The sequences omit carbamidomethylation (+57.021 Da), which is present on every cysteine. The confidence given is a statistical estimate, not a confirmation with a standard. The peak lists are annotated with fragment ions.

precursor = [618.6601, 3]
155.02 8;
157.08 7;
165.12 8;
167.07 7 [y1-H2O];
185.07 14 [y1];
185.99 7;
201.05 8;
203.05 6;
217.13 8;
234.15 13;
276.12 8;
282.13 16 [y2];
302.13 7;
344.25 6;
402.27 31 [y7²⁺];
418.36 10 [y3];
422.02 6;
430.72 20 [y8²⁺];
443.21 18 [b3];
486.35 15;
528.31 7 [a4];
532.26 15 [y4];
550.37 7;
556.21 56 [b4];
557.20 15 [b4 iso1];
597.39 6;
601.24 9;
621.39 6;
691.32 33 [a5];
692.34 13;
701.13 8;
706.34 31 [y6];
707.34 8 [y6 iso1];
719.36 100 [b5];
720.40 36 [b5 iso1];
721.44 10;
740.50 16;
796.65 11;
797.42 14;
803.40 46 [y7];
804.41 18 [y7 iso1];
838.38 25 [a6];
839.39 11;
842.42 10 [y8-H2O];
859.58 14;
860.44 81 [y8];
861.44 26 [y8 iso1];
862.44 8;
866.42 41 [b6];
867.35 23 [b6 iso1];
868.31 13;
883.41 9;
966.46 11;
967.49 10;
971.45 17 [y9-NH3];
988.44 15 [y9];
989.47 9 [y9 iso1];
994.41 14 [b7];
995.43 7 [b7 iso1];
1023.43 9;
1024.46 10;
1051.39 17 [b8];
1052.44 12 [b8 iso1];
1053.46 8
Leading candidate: R(+10)FELYFQGPSSNK(+8)PR(+10) (99%)
Formula: C65[13C]18H124N14[15N]10O23 | Theoretical neutral mass: 1852.9579 Da | Intensity explained: 71% | Taxon: Homo sapiens | Precursor neutral mass: 1852.958 Da | Order not shown by the fragments: R1-E3

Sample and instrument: Species sampled: Homo sapiens. Spectra from Orbitrap Fusion. Low-resolution MS/MS; allow 0.5 m/z on fragment masses.